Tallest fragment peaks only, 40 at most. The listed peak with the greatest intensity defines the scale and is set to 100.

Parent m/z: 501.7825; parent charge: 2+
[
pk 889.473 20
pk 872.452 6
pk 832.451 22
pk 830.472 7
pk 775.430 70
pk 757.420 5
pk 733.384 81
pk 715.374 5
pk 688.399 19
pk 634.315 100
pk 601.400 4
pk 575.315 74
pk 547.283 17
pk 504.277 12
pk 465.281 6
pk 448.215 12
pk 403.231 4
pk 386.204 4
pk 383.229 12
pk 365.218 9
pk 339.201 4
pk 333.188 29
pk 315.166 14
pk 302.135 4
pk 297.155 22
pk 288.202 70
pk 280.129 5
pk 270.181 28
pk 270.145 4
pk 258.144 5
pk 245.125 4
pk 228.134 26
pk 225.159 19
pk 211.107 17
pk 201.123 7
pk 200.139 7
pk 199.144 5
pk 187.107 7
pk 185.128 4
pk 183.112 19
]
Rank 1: LNSIATDLR
Match confidence: near certain
Mods: none
Molecular formula: C42H75N13O15
Monoisotopic mass: 1001.5506 Da
Error: -0.1 ppm
Explained intensity: 51%
Protein: Gamma-glutamyl phosphate reductase (proA, Q8KCE9)
Protein positions: 75-83
Protein's organism: Chlorobaculum tepidum
Ions assigned:
575.32,y5
775.43,y7
288.20,y2
228.13,b2
297.16,b3-H2O
889.47,y8
183.11,int SI-H2O
688.40,y6
211.11,b2-NH3
315.17,b3
504.28,y4
200.14,a2
201.12,int SI
872.45,y8-NH3
757.42,y7-H2O
403.23,y3
185.13,int IA
386.20,y3-NH3

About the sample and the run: Organism: Chlorobaculum tepidum TLS. The protease used was trypsin. How were the ions fragmented? By HCD.